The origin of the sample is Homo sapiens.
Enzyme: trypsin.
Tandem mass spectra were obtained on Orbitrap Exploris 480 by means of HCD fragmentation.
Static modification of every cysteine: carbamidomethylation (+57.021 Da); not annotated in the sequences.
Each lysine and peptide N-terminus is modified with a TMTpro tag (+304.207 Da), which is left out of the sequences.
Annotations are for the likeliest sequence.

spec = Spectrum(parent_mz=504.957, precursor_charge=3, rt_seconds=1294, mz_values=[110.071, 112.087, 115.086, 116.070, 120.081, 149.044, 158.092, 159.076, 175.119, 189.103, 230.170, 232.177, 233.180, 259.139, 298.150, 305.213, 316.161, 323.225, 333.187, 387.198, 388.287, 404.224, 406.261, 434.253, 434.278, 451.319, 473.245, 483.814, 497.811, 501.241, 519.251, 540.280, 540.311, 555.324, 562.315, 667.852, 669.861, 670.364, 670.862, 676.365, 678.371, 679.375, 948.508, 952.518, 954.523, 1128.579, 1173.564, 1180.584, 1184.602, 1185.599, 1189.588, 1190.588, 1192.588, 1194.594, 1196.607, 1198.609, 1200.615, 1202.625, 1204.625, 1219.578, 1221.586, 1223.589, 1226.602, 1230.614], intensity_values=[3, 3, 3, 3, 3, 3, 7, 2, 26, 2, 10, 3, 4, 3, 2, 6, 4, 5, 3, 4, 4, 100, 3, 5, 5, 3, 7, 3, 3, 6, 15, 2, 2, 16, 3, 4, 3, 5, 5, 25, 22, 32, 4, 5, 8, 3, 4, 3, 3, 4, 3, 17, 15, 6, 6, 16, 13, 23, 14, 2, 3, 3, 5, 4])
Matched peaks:
y1 +R: 175.12
y3 +GT: 333.19
y4 +A: 404.22
y5 +N(deam): 519.25
y7++ +QK: 540.31
b1 +E: 434.25
b2 +Q: 562.32
b3++ +K: 497.81
b4++ +N(deam): 555.32
y1-NH3: 158.09
y2-NH3: 259.14
y3-NH3: 316.16
y4-NH3: 387.20
y5-H2O: 501.24
a1: 406.26
immonium R-NH3: 112.09
intact tag: 305.21
Candidate sequences:
* EQKN(deam)AGTR: confident, 99%
Calculated monoisotopic mass: 1511.8553 Da
Cleavages seen: 6 of 7
Taxon: Homo sapiens
Neutral mass: 1511.849 Da
Residues the ladder does not order: G6-T7